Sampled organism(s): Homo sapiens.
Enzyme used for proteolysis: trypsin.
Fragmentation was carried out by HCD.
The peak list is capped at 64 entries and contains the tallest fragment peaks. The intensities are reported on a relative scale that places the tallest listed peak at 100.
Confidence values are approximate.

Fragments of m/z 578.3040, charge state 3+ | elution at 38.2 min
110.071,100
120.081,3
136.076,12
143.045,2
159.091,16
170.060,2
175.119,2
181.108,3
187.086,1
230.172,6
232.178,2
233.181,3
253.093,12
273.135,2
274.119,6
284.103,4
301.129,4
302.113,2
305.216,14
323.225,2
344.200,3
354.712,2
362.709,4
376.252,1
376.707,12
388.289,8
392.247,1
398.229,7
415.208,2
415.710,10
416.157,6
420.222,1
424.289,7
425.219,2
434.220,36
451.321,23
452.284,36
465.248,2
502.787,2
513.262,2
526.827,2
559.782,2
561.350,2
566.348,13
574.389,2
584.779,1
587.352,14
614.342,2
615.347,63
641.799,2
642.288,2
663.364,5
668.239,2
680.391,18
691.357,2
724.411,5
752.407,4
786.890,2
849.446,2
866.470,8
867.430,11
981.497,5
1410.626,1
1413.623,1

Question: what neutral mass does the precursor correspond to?
A neutral mass of 1731.890 Da follows from (m/z − 1.00728) × 3.

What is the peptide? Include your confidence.
[+304.2071]-FYHDWNDK[+304.2071] - 99%

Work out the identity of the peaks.
451.321	y1 +K[+304.2071]
566.348	y2 +D
680.391	y3 +N
866.470	y4 +W
981.497	y5 +D
559.782	y6++ +H
452.284	b1 +[+304.2071]-F
615.347	b2 +Y
752.407	b3 +H
376.707	b3++
867.430	b4 +D
434.220	b4++
641.799	b7++ +WND
663.364	y3-NH3
849.446	y4-NH3
425.219	b4-H2O++
424.289	a1
587.352	a2
724.411	a3
253.093	internal HD
273.135	internal YH-CO
274.119	internal DW-CO
301.129	internal YH
302.113	internal DW
416.157	internal YHD
110.071	imm. H
120.081	imm. F
136.076	imm. Y
159.091	imm. W
305.216	tag ion

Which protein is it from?
Obg-like ATPase 1 (OLA1, Q9NTK5), residues 202 to 209.

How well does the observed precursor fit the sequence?
The error is +2.1 ppm relative to the theoretical m/z of 578.3028.

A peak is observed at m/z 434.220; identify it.
m/z 434.220 is due to b4++, that is, the first 4 residues (FYHD), charge 2+.